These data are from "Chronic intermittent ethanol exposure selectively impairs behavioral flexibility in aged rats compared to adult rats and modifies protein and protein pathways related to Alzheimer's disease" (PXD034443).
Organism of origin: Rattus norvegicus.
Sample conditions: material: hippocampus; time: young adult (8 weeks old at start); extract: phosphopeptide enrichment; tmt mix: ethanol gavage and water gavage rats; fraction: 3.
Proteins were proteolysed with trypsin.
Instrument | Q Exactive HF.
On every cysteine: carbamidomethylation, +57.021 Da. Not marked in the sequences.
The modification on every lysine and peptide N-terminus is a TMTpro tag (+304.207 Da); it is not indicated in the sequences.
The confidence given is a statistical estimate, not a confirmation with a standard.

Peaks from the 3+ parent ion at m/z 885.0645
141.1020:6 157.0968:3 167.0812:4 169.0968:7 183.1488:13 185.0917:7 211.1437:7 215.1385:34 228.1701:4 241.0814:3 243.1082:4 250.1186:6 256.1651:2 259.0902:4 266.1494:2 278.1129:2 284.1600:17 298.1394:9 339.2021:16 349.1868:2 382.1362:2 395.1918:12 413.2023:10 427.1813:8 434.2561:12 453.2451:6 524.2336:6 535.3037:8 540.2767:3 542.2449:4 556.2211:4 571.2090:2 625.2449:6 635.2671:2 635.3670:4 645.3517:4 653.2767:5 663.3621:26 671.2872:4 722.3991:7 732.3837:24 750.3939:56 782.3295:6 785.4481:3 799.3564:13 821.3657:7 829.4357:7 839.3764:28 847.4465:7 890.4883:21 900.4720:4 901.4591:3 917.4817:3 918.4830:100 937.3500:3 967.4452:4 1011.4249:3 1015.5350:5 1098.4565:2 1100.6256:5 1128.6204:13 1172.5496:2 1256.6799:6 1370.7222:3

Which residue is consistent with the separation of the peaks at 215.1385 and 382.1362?
That is a gap of 166.9977, so it matches serine (S) with phosphorylation (residue mass 166.9984).

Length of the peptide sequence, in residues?
Length: 22 residues.

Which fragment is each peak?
[(215.1385, "y2+"), (382.1362, "y3+"), (937.3500, "y8+"), (434.2561, "b1+"), (535.3037, "b2+"), (663.3621, "b3+"), (750.3939, "b4+"), (847.4465, "b5+"), (918.4830, "b6+"), (1015.5350, "b7+"), (1128.6204, "b8+"), (1256.6799, "b9+"), (1370.7222, "b10+"), (284.1600, "y3-H3PO4+"), (413.2023, "y4-H3PO4+"), (542.2449, "y5-H3PO4+"), (671.2872, "y6-H3PO4+"), (839.3764, "y8-H3PO4+"), (1011.4249, "y10-H3PO4+"), (1098.4565, "y11-H3PO4+"), (645.3517, "b3-H2O+"), (732.3837, "b4-H2O+"), (829.4357, "b5-H2O+"), (900.4720, "b6-H2O+"), (901.4591, "b6-NH3+"), (635.3670, "a3+"), (722.3991, "a4+"), (890.4883, "a6+"), (1100.6256, "a8+"), (141.1020, "PA-CO internal"), (157.0968, "SP-CO internal"), (167.0812, "SP-H2O internal"), (169.0968, "PA internal"), (183.1488, "PL-CO internal"), (185.0917, "SP internal"), (211.1437, "PL internal"), (241.0814, "EE-H2O internal"), (243.1082, "QN internal"), (259.0902, "EE internal"), (266.1494, "PAP internal"), (298.1394, "PAE internal"), (339.2021, "PLQ internal"), (427.1813, "PAEE internal"), (453.2451, "PLQN internal"), (540.2767, "PLQNS internal"), (556.2211, "PAEEE internal")]

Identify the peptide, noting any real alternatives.
ETQSPAPLQNSSGDPAEEES(ph)PV (confidence 99%)